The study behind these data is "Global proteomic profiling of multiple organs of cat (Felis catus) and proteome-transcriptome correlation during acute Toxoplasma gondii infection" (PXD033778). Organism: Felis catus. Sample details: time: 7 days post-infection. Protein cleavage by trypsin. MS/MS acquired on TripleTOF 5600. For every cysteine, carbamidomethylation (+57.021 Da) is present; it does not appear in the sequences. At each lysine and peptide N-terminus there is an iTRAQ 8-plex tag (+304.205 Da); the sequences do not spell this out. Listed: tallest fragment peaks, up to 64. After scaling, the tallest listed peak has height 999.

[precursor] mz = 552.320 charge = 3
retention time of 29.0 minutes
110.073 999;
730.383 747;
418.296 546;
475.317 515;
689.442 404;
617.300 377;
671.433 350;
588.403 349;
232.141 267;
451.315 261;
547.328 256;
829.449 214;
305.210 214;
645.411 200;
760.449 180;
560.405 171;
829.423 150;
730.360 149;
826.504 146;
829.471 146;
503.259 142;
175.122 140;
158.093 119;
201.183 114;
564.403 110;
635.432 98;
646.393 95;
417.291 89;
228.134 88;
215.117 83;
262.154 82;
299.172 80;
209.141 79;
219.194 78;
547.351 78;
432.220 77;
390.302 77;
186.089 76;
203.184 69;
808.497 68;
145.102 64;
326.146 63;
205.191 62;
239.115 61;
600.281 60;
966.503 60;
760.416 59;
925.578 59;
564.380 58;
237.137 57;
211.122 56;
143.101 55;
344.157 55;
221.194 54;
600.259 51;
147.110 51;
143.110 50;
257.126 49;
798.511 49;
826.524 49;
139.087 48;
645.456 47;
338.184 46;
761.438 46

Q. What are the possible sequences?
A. LGITHVLNAAEGR
Confidence in the match: very strong

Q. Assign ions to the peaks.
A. 175.122: y1, 232.141: y2, 432.220: y4, 503.259: y5, 617.300: y6, 730.383: y7, 829.449: y8, 966.503: y9, 418.296: b1, 475.317: b2, 588.403: b3, 689.442: b4, 826.504: b5, 925.578: b6, 158.093: y1-17, 215.117: y2-17, 344.157: y3-17, 600.281: y6-17, 671.433: b4-18, 808.497: b5-18, 390.302: a1, 560.405: a3, 798.511: a5, 186.089: int NA, 228.134: int LN, 239.115: int TH, 257.126: int NAA, 299.172: int LNA, 338.184: int THV, 110.073: immonium H, 305.210: cleaved tag

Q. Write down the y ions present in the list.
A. y1, y2, y4, y5, y6, y7, y8 and y9.